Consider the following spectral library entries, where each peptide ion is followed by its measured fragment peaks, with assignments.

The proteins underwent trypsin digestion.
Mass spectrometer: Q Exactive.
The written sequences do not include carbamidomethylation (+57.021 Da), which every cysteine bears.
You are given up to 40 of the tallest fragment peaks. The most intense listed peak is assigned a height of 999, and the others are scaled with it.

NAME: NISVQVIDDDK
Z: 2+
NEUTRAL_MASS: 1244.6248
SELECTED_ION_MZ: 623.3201
mass/charge | height | assignment
86.096 | 495 | imm. L/I
88.040 | 58 | imm. D
101.072 | 57 | imm. Q
110.072 | 55 | 
120.081 | 82 | 
129.102 | 161 | y1-H2O
130.086 | 45 | y1-NH3
136.076 | 290 | 
141.102 | 72 | 
147.113 | 81 | y1
155.118 | 154 | 
159.113 | 42 | 
175.119 | 46 | 
183.113 | 218 | internal IS-H2O
192.102 | 72 | 
199.971 | 43 | 
200.139 | 999 | a2
201.125 | 41 | internal IS
211.108 | 65 | b2-NH3
216.098 | 73 | 
226.118 | 44 | 
228.134 | 269 | b2
237.124 | 51 | 
262.140 | 123 | y2
297.156 | 196 | b3-H2O
302.098 | 41 | 
315.166 | 206 | b3
377.167 | 105 | y3
414.235 | 103 | b4
487.253 | 42 | 
492.194 | 222 | y4
605.279 | 254 | y5
704.347 | 165 | y6
722.312 | 45 | 
815.381 | 143 | y7-NH3
832.407 | 48 | y7
931.476 | 102 | y8
1017.467 | 56 | 
1018.505 | 430 | y9
1102.665 | 57 | 
ID confidence: 99%

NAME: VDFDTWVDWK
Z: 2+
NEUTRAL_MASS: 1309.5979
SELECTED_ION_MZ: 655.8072
mass/charge | height | assignment
101.071 | 92 | 
110.072 | 145 | 
120.081 | 999 | imm. F
129.103 | 258 | y1-H2O
130.087 | 178 | y1-NH3
136.076 | 809 | 
147.113 | 275 | y1
159.092 | 277 | imm. W
169.097 | 228 | 
175.119 | 70 | 
177.102 | 115 | 
185.129 | 95 | 
187.108 | 347 | a2
187.145 | 110 | 
201.123 | 105 | 
203.103 | 66 | 
215.103 | 417 | b2
228.134 | 77 | 
235.108 | 214 | internal DF-CO
244.093 | 194 | 
249.160 | 370 | 
263.103 | 184 | internal DF
288.134 | 206 | internal TW
316.166 | 102 | y2-NH3
333.192 | 709 | y2
386.188 | 109 | 
401.182 | 133 | internal WVD
403.162 | 116 | internal DTW
433.187 | 67 | 
448.219 | 375 | y3
502.231 | 135 | internal DTWV
547.288 | 246 | y4
703.409 | 144 | 
733.368 | 240 | y5
803.424 | 69 | 
834.416 | 378 | y6
949.443 | 245 | y7
1096.506 | 200 | y8
1205.686 | 129 | 
1211.531 | 72 | y9
ID confidence: 99%